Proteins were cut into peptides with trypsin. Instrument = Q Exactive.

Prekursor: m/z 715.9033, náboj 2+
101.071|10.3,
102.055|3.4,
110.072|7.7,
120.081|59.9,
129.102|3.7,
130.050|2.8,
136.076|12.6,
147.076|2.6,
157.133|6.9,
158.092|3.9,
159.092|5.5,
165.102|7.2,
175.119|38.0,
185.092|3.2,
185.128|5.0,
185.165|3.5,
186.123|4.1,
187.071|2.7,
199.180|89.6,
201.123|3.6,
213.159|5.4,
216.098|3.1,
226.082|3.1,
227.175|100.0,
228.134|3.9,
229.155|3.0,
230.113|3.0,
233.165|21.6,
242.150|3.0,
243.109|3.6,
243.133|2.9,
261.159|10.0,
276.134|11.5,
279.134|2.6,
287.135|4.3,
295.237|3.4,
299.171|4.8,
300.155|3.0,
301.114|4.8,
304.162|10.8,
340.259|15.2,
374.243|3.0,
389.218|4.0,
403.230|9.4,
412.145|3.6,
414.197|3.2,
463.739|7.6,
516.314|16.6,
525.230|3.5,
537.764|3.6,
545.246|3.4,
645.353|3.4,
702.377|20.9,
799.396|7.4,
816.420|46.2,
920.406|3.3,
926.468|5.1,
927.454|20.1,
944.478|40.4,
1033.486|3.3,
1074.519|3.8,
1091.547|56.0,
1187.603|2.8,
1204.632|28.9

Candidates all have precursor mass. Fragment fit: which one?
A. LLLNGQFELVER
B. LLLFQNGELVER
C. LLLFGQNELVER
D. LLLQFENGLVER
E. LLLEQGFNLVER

(B)
Matches among the b and y ions: 9 for A, 12 for B, 10 for C, 9 for D and 9 for E.

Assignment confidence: 0.99
Fragment ions:
m/z 175.12: y1
m/z 304.16: y2
m/z 403.23: y3
m/z 516.31: y4
m/z 645.35: y5
m/z 702.38: y6
m/z 816.42: y7
m/z 944.48: y8
m/z 1091.55: y9
m/z 1204.63: y10
m/z 227.18: b2
m/z 340.26: b3
m/z 158.09: y1-17
m/z 287.14: y2-17
m/z 799.40: y7-17
m/z 926.47: y8-18
m/z 927.45: y8-17
m/z 463.74: y8-18^2
m/z 1074.52: y9-17
m/z 537.76: y9-17^2
m/z 1187.60: y10-17
m/z 199.18: a2
m/z 185.17: int LV-28
m/z 187.07: int GE
m/z 213.16: int LV
m/z 233.17: int LF-28
m/z 243.11: int QN
m/z 243.13: int EL
m/z 261.16: int LF
m/z 276.13: int FQ
m/z 300.16: int GEL
m/z 301.11: int NGE
m/z 374.24: int LLF
m/z 389.22: int LFQ
m/z 414.20: int NGEL
m/z 101.07: Q immonium
m/z 102.06: E immonium
m/z 120.08: F immonium